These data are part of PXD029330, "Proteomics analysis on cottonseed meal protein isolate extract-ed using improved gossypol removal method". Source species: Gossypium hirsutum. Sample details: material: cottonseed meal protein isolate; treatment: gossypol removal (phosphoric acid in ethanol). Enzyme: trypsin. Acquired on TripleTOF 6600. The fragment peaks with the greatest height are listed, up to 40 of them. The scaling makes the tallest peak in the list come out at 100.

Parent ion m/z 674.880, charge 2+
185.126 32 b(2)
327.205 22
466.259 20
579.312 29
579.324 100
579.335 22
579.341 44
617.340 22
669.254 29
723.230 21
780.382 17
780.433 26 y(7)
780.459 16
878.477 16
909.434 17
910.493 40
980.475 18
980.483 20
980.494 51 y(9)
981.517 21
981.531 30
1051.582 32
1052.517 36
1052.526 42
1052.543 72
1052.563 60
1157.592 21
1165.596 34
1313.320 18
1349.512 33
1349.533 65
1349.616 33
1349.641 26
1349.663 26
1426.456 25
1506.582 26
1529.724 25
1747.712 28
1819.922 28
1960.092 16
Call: ALIAAEYSGVQVK
Probability correct: 0.90
Formula: C61H101N15O19; Calculated monoisotopic mass: 1347.7398 Da; Intensity explained: 9%; Bond coverage: 3 of 12; Observed mass: 1347.745 Da; Order not fixed by the main ion series: A1-L2, I3-A4, A5-E6, Y7-K13